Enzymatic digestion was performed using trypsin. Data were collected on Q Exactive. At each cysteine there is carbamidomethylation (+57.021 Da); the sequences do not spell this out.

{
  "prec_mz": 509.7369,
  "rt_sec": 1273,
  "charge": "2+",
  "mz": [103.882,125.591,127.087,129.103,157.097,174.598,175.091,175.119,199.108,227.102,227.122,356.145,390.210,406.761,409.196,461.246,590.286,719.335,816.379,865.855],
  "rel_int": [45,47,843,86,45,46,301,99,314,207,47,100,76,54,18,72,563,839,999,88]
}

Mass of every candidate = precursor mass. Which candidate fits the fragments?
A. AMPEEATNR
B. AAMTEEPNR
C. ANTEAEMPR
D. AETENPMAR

Answer A: AMPEEATNR. The b and y ion matches total 6 for A, 1 for B, 1 for C and 1 for D.

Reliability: near certain
Annotation: [(816.379, "y7"), (719.335, "y6"), (590.286, "y5"), (199.108, "int(PE-CO)"), (175.091, "a2"), (227.102, "int(PE)"), (356.145, "int(PEE)"), (175.119, "y1"), (390.210, "y3"), (461.246, "y4")]